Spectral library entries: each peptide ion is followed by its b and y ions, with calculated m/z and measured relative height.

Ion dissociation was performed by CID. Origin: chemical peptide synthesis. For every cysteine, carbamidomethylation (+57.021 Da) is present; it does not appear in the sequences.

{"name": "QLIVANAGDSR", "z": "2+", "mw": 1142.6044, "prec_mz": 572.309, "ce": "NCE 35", "moz": [175.119, 242.150, 262.151, 310.143, 355.234, 377.178, 395.196, 434.199, 451.738, 454.302, 505.237, 508.280, 525.340, 619.279, 690.317, 710.420, 789.385, 882.468, 902.469], "rel_int": [0.06, 1.00, 0.11, 0.08, 0.22, 0.06, 0.06, 0.25, 0.11, 0.08, 0.19, 0.28, 0.06, 0.47, 0.72, 0.03, 0.53, 0.06, 0.28], "ann": ["y1+", "b2+", "y2+", "y6++", "b3+", "y3+", "y8++", "y4+", "y9++", "b4+", "y5+", "y10++", "b5+", "y6+", "y7+", "b7+", "y8+", "b9+", "y9+"]}

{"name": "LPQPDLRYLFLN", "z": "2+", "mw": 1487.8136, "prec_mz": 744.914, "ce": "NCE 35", "moz": [246.145, 339.203, 393.213, 413.235, 469.777, 492.269, 506.297, 527.290, 548.811, 551.282, 575.816, 622.345, 639.846, 664.366, 669.361, 678.887, 688.372, 820.468, 825.462, 938.546, 983.531, 1053.573, 1096.615, 1150.625, 1243.683, 1278.684, 1356.767], "rel_int": [0.05, 0.10, 0.08, 0.02, 0.03, 0.05, 0.03, 0.03, 0.07, 0.18, 0.07, 0.92, 0.08, 0.08, 0.10, 0.68, 0.77, 0.12, 0.12, 0.30, 0.10, 0.05, 0.25, 1.00, 0.25, 0.13, 0.07], "ann": ["y2+", "b3+", "y3+", "y6++", "y7++", "b8++", "y4+", "y8++", "b9++", "b5+", "y9++", "b10++", "y10++", "b6+", "y5+", "b11++", "y11++", "b7+", "y6+", "y7+", "b8+", "y8+", "b9+", "y9+", "b10+", "y10+", "b11+"]}

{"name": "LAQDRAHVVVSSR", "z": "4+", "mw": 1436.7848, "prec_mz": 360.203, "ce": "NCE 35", "moz": [175.119, 185.128, 224.629, 262.151, 274.164, 297.831, 323.698, 328.180, 330.854, 337.533, 349.183, 375.876, 396.709, 418.562, 427.746, 428.214, 442.241, 446.243, 448.251, 495.778, 545.312, 547.320], "rel_int": [0.02, 0.03, 0.02, 0.02, 0.02, 0.04, 0.02, 0.03, 0.07, 0.02, 0.13, 0.02, 0.16, 0.40, 0.01, 0.01, 1.00, 0.29, 0.31, 0.09, 0.01, 0.05], "ann": ["y1+", "b2+", "y4++", "y2+", "y5++", "b8+++", "y6++", "b6++", "b9+++", "y9+++", "y3+", "y10+++", "b7++", "y11+++", "y8++", "b4+", "y12+++", "b8++", "y4+", "b9++", "b10++", "y5+"]}

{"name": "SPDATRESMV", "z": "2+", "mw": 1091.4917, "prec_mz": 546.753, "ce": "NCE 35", "moz": [185.092, 249.127, 300.119, 311.155, 336.159, 371.156, 379.177, 422.693, 454.711, 465.201, 472.204, 488.214, 503.237, 621.302, 628.305, 722.350, 757.348, 793.387, 844.380, 908.414, 975.420], "rel_int": [0.06, 0.13, 0.17, 0.02, 0.06, 0.14, 0.05, 0.21, 0.08, 0.15, 0.08, 1.00, 0.49, 0.15, 0.15, 0.38, 0.18, 0.20, 0.42, 0.27, 0.31], "ann": ["b2+", "y2+", "b3+", "y5++", "y3+", "b4+", "b7++", "b8++", "y8++", "y4+", "b5+", "b9++", "y9++", "y5+", "b6+", "y6+", "b7+", "y7+", "b8+", "y8+", "b9+"]}

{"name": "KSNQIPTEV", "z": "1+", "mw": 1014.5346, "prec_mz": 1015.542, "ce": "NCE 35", "moz": [330.177, 445.229, 458.236, 558.313, 571.320, 769.420, 800.415, 898.463], "rel_int": [0.07, 0.20, 0.07, 0.04, 1.00, 0.12, 0.03, 0.75], "ann": ["b3+", "y4+", "b4+", "y5+", "b5+", "b7+", "y7+", "b8+"]}